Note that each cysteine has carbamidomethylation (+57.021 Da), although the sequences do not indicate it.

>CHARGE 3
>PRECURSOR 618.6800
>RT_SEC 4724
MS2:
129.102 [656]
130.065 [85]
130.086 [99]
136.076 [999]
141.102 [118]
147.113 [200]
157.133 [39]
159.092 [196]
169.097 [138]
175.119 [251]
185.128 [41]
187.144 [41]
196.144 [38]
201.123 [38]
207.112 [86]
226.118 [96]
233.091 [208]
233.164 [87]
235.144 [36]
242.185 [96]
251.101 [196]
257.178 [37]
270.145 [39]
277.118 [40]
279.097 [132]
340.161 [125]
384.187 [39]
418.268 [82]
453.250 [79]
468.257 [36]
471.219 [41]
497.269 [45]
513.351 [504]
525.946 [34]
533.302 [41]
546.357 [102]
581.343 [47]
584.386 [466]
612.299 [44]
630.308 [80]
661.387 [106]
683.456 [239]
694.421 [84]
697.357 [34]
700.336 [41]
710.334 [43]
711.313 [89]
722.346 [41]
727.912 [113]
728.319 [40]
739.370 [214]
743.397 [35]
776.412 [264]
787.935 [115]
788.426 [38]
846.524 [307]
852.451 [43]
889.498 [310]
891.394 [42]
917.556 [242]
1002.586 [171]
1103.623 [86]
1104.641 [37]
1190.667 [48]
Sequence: [+43.0058]-DLKPQNLLIDDKGTIK
Assignment confidence: 90%
Monoisotopic mass: 1853.0258 Da | Precursor mass error: -4.1 ppm | Intensity explained: 32% | Bonds covered: 10 of 15 | Protein's organism: Homo sapiens | Observed mass: 1853.018 Da | Stretches of unproven order: D1-K3, Q5-N6, G13-I15
Assignments: 147.113 (y1); 418.268 (y4); 546.357 (y5); 661.387 (y6); 776.412 (y7); 889.498 (y8); 1002.586 (y9); 727.912 (y13^2); 497.269 (b4); 739.370 (b6); 852.451 (b7); 129.102 (y1-H2O); 130.086 (y1-NH3); 242.185 (y2-H2O); 201.123 (y4-NH3^2); 722.346 (b6-NH3); 340.161 (internal-PQN); 468.257 (internal-KPQN)

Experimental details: Biological source: Homo sapiens. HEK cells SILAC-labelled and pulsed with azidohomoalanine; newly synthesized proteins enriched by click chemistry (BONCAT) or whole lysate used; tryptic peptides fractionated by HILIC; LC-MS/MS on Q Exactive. The sample: material: cultured cells; fraction: HILIC fraction 13. Protease for the digest: trypsin. Fragmented by HCD.